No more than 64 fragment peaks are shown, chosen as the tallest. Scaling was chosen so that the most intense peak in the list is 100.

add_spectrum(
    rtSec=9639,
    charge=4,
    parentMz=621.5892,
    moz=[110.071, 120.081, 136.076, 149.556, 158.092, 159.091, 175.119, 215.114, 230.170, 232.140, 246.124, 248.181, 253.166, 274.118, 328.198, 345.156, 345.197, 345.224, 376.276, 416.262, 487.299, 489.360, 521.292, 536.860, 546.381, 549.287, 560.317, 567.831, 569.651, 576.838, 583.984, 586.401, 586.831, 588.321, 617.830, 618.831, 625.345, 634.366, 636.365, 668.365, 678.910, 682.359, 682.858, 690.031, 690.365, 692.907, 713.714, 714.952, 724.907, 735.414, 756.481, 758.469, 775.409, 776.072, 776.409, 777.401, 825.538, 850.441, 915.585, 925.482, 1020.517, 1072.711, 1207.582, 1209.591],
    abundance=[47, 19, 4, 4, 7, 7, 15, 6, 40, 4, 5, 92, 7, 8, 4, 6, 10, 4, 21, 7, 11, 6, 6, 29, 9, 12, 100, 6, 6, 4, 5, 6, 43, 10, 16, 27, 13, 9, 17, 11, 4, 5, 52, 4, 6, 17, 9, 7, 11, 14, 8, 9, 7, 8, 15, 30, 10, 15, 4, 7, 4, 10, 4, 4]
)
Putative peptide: [+229.1629]-DGFIDK[+229.1629]N[+0.9840]DLRDTFAALGR
Confidence: 0.99
Runners-up: none
Modifications: a TMT 6/10/11-plex tag on the N-terminus, a TMT 6/10/11-plex tag on K6 and deamidation on N7
Precursor error: +2.2 ppm
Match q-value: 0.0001
Observed mass: 2482.328 Da
Stretches of unproven order: G2-F3, I4-D5, L9-R10
Ion assignments:
560.317,y10^2
682.858,b8^2
230.170,intact tag
777.401,b5
120.081,immonium F
617.830,y11^2
175.119,y1
850.441,y8
735.414,y7
625.345,b7^2
549.287,b3
487.299,y5
588.321,internal DK[+229.1629]N[+0.9840]
345.197,b1
634.366,y6
713.714,b15^3
158.092,y1-17
925.482,b12^2
416.262,y4
567.831,b6^2
569.651,y13^3
690.365,b14^3 iso1
521.292,a3
215.114,y2-17
232.140,y2
328.198,y3-17
345.224,y3
690.031,b14^3

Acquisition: The sample analysed here came from Sus scrofa domesticus. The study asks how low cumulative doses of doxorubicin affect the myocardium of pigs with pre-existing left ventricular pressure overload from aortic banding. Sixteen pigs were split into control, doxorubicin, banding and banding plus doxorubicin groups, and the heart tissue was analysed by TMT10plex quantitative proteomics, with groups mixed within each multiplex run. Sample conditions: strain: Large White; material: myocardial tissue. For digestion, trypsin was used. MS2 spectra: HCD, acquired on Orbitrap Fusion.